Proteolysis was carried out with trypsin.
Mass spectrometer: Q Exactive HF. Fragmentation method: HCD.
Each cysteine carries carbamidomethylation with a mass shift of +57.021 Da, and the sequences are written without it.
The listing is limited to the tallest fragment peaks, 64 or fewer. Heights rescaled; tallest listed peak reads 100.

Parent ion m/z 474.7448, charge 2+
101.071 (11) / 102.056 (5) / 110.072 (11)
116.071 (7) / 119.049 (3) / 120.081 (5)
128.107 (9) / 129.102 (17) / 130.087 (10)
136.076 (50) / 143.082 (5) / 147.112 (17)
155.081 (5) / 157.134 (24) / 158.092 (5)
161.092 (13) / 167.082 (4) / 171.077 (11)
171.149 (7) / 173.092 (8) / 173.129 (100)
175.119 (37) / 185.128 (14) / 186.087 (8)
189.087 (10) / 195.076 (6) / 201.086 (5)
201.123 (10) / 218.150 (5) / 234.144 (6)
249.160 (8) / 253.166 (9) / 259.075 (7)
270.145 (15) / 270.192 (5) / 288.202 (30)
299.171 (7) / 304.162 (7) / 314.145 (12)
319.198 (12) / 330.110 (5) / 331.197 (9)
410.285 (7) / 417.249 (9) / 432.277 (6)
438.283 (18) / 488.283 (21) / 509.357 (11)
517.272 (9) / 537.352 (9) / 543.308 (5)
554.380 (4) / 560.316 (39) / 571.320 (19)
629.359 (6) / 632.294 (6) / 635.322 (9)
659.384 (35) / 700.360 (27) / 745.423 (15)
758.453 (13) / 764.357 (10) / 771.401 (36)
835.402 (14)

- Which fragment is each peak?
  102.056 (E immonium), 157.134 (a_2), 158.092 (y_1-NH3), 175.119 (y_1), 185.128 (b_2), 304.162 (y_2), 417.249 (y_3), 488.283 (y_4), 571.320 (y_5-CH4SO), 635.322 (y_5), 700.360 (y_6-CH4SO), 764.357 (y_6), 771.401 (y_7-CH4SO), 835.402 (y_7)

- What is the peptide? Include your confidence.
    IAEM(+15.99)ALER (prob. 0.99)